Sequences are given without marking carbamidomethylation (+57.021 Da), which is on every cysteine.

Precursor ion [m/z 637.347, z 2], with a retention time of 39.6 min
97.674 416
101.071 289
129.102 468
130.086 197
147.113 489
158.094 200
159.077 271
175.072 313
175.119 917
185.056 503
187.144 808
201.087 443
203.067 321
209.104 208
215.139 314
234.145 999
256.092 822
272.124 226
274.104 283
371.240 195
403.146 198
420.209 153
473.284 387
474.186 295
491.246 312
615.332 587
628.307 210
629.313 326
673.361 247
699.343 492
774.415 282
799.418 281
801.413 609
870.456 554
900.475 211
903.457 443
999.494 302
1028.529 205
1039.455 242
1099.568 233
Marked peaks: 175.119 [y1 +R] | 473.284 [y4 +VQA] | 673.361 [y6 +AE] | 774.415 [y7 +T] | 903.457 [y8 +E] | 215.139 [b2 +TL] | 371.240 [b3 +R] | 801.413 [b7] | 900.475 [b8 +V] | 1028.529 [b9 +Q] | 1099.568 [b10 +A] | 158.094 [y1-NH3] | 187.144 [a2] | 101.071 [Q immonium]
Putative peptide: TLRETAEVQAR
Match confidence: confident
Mods: none
Formula: C52H92N18O19
Intensity explained: 35%
Bond coverage: 8 of 10
Source protein: Translation initiation factor IF-2, chloroplastic (LtaPh_2211900, A0A640KHR1)
Position in protein: 807-817
Species: Leishmania tarentolae
Observed mass: 1272.679 Da
Order not shown by the fragments: T1-L2, A6-E7
Probably mixed in: DSAEAVAHAADSK, charge 2, m/z 636.30; its peaks: 147.113 [y1] | 203.067 [b2] | 234.145 [y2] | 274.104 [b3] | 403.146 [b4] | 420.209 [y4] | 474.186 [b5] | 491.246 [y5] | 628.307 [y6] | 699.343 [y7]

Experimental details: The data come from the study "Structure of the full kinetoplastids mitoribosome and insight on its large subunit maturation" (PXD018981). The study covers Leishmania tarentolae and Trypanosoma cruzi cruzi. Digestion was done with trypsin. How were the spectra acquired? On Q Exactive, using HCD.